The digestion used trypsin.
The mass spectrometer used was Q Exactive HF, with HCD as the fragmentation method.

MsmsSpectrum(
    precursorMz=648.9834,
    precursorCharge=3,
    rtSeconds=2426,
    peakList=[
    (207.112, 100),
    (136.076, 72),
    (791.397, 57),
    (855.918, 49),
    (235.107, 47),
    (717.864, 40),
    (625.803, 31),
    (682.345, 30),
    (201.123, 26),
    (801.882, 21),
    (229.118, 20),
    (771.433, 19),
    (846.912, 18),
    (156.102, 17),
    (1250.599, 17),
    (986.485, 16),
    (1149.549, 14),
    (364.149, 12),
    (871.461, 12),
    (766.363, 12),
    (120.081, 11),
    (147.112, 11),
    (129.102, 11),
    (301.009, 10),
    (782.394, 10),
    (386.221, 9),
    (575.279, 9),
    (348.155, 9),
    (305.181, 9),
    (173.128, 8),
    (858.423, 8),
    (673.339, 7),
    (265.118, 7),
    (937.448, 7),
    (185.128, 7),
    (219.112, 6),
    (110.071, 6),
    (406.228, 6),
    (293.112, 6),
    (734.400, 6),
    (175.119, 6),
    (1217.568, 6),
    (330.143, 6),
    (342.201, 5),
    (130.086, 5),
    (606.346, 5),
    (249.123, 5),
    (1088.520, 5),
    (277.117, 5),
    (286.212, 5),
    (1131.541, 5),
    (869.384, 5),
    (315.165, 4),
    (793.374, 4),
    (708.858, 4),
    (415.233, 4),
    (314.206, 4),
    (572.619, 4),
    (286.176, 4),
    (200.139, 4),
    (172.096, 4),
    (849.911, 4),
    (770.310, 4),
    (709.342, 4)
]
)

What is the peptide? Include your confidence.
AYEFALTYDHQK[Lactyl]TSAK (confidence 90%)

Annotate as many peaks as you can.
ion	m/z
immonium H	110.071
immonium F	120.081
y1-18	129.102
y1-17	130.086
immonium Y	136.076
y1	147.112
internal-AL	185.128
y2-18	200.139
y2-17	201.123
a2	207.112
internal-FA	219.112
b2	235.107
internal-EF-28	249.123
internal-TY	265.118
internal-EF	277.117
internal-ALT	286.176
internal-YE	293.112
y3	305.181
internal-EFA-18	330.143
internal-EFA	348.155
b3	364.149
y4	406.228
y9^2+	575.279
y5	606.346
y10^2+	625.803
y11-18^2+	673.339
y11^2+	682.345
y12-18^2+	708.858
y12^2+	717.864
y6	734.400
y13-18^2+	782.394
y13^2+	791.397
y14-18^2+	846.912
y14^2+	855.918
y7	871.461
y15^2+	937.448
y8	986.485
y9-18	1131.541
y9	1149.549
y10	1250.599

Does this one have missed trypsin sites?
No, none.

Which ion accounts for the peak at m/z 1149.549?
m/z 1149.549 = y9; the last 9 residues (YDHQKTSAK), charge 1+.